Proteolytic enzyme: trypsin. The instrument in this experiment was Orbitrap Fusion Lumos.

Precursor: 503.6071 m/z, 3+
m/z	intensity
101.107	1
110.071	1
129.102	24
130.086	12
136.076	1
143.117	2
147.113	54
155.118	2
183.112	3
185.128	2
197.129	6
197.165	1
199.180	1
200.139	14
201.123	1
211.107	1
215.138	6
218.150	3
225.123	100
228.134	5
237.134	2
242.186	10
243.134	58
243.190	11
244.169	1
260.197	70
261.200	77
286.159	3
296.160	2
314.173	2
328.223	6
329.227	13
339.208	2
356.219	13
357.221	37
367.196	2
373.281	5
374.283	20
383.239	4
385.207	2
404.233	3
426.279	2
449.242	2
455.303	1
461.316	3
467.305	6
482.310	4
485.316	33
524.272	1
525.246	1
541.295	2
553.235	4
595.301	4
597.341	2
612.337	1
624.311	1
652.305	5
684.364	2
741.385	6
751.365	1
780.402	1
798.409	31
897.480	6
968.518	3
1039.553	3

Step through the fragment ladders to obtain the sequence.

The uncharged mass of the precursor at m/z 503.6071 (3+) is 1507.799 Da.

Series: y; read from: C-terminus; start: water plus a proton (19.018):
y1 147.113: +128.095 = K
y3 383.239: +236.126 = possibly H + V
y4 482.310: +99.071 = V
y5 597.341: +115.031 = D
y6 684.364: +87.023 = S
y7 741.385: +57.021 = G
y8 798.409: +57.024 = G
y9 897.480: +99.071 = V
y10 968.518: +71.038 = A
y11 1039.553: +71.035 = A
Mass difference, last y ion to MH+: 469.25 = an unresolved gap

b ladder, starting at 1.007 for a proton, read from the N-terminus:
b2 228.134: +227.127 = possibly A + R, or L/I + N, or Q + V
b ion 541.295: +313.161 = an unresolved gap
b ion 612.337: +71.042 = A

From b 228.134, y 1039.553 and the neutral mass: 242.13 = possibly E + L/I, or K + N

Sequence with mass gaps: <227.127><242.13>AAVGGSDV<236.126>K.

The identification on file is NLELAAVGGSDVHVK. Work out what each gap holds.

227.127 = NL (calculated 227.127)
242.13 = EL (calculated 242.127)
236.126 = HV (calculated 236.127)
Total: 1507.799 Da calculated, 1507.799 Da from the precursor.

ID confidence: confident, 99%
Peak identities: 101.107 immonium K, 110.071 immonium H, 129.102 y1-H2O, 130.086 y1-NH3, 147.113 y1, 200.139 a2, 211.107 b2-NH3, 228.134 b2, 296.160 int. ELA-H2O, 314.173 int. ELA, 356.219 int. LEL, 383.239 y3, 385.207 int. ELAA, 449.242 y9^2, 482.310 y4, 524.272 b5-NH3, 541.295 b5, 595.301 b6-NH3, 597.341 y5, 612.337 b6, 684.364 y6, 741.385 y7, 780.402 y8-H2O, 798.409 y8, 897.480 y9, 968.518 y10, 1039.553 y11